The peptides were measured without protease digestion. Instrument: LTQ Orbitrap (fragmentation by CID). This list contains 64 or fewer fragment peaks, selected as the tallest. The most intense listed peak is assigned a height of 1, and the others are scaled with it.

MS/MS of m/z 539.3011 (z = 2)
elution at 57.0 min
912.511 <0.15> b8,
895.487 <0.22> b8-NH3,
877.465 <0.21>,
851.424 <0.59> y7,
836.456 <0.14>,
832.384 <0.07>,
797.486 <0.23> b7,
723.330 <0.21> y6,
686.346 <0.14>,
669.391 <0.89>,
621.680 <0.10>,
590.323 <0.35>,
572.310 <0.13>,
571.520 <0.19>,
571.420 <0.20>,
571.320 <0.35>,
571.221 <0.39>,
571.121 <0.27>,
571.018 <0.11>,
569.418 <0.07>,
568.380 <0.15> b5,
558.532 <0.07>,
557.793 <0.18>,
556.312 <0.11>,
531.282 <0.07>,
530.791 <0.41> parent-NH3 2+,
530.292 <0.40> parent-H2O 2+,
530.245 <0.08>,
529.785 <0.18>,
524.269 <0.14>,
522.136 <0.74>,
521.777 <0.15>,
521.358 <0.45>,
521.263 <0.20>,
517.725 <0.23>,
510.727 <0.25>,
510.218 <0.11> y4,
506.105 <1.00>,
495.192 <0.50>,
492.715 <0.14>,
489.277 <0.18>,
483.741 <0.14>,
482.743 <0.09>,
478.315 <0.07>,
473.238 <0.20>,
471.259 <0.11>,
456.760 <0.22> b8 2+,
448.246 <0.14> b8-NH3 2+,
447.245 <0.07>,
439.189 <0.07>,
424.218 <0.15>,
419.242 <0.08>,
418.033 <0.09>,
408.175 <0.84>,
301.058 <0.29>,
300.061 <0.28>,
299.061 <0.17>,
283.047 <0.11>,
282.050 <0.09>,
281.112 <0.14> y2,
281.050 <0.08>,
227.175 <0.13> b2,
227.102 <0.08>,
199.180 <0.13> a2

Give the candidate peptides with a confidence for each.
ILKVNTQDF
How sure: 0.99
Apparently also in the isolation window: AQKIDLPEY (2+, m/z 538.79): y3 (408.175); y4 (521.263); b6 (669.391); y7 (877.465)